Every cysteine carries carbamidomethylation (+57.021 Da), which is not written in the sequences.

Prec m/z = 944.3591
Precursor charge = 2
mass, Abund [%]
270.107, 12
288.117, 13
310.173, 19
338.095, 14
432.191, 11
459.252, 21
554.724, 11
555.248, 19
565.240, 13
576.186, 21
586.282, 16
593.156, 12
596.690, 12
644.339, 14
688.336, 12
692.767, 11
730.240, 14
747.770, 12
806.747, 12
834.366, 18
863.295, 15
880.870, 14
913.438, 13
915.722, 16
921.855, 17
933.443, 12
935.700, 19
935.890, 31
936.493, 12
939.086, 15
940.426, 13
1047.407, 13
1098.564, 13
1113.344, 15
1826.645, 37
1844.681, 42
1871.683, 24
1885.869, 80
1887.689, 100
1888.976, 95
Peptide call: [+42.0106]-M[+15.9949]YCCSAQDNKM[+15.9949]DYK
Estimated confidence: 60%
Close rivals: something unlisted - 40%
Fragment assignments:
- 310.173: y2

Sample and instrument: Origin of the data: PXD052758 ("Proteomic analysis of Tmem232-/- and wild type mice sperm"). This sample is of Mus musculus origin. Proteins were proteolysed with trypsin. MS instrument: timsTOF Pro. Charge deconvolution was applied to those fragments whose charge was readable.